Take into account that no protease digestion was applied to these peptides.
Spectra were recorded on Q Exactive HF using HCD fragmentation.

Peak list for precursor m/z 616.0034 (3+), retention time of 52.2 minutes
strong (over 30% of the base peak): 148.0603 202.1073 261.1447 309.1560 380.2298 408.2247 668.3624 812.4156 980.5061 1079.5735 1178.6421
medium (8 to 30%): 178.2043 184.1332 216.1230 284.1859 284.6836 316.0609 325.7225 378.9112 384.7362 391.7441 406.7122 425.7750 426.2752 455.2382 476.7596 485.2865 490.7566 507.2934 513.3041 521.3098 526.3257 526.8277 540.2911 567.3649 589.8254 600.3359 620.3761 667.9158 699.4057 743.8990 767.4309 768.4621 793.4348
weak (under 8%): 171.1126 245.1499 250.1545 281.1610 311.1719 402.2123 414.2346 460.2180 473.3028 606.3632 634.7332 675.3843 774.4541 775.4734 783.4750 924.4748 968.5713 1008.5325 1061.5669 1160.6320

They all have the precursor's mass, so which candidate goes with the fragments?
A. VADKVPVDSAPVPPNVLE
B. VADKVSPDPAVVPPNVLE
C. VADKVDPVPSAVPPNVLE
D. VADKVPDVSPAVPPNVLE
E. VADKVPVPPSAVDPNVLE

B
b and y ions matched: 13 for A, 19 for B, 14 for C, 14 for D and 7 for E.

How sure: high
Assignments: 1178.6421 is b_12; 668.3624 is y_6; 408.2247 is internal VPPN; 309.1560 is internal PPN; 980.5061 is b_10; 812.4156 is b_8; 1079.5735 is b_11; 148.0603 is y_1; 261.1447 is y_2; 521.3098 is internal PPNVL; 490.7566 is b_10(2+); 455.2382 is b_9(2+); 540.2911 is b_11(2+); 600.3359 is b_6; 793.4348 is b_16(2+); 743.8990 is b_15(2+); 589.8254 is b_12(2+); 513.3041 is b_5; 767.4309 is y_7; 406.7122 is b_8(2+); 311.1719 is internal PNV; 171.1126 is b_2; 414.2346 is b_4; 1160.6320 is b_12-H2O; 1061.5669 is b_11-H2O